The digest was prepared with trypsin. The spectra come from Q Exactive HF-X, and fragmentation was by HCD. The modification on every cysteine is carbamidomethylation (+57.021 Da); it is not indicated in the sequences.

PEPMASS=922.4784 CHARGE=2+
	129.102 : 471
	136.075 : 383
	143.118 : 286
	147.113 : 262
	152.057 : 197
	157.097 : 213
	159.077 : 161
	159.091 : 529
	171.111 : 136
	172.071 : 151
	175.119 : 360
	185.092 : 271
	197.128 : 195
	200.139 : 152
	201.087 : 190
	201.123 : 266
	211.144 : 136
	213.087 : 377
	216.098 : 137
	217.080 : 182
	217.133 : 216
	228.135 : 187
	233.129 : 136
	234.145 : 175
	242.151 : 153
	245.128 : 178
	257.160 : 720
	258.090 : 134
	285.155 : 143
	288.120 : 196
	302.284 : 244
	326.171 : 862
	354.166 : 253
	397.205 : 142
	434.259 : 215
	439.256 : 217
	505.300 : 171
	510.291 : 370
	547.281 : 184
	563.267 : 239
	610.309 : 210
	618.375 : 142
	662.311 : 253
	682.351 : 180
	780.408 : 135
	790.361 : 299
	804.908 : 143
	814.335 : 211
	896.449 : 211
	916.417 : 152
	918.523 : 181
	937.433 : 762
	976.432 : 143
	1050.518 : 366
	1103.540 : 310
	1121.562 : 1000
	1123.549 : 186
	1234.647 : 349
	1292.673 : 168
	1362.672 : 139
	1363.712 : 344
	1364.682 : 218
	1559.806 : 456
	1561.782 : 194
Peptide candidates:
- GGGIPDLIAIFQDASGNAK (99%)
Molecular formula: C81H130N22O27; Error: -2.9 ppm; Matched intensity: 49%; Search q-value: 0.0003
Labelled peaks: 129.102 [y(1)-H2O], 147.113 [y(1)], 172.071 [b(3)], 200.139 [y(2)-H2O], 201.123 [y(2)-NH3], 216.098 [int(ASG)], 228.135 [int(GGI)], 257.160 [a(4)], 285.155 [b(4)], 326.171 [int(IPD)], 439.256 [int(IPDL)], 510.291 [int(PDLIA)], 547.281 [y(6)], 610.309 [b(7)], 662.311 [y(7)], 780.408 [y(15)²⁺], 790.361 [y(8)], 937.433 [y(9)], 1050.518 [y(10)], 1103.540 [y(11)-H2O], 1121.562 [y(11)], 1234.647 [y(12)], 1559.806 [y(15)]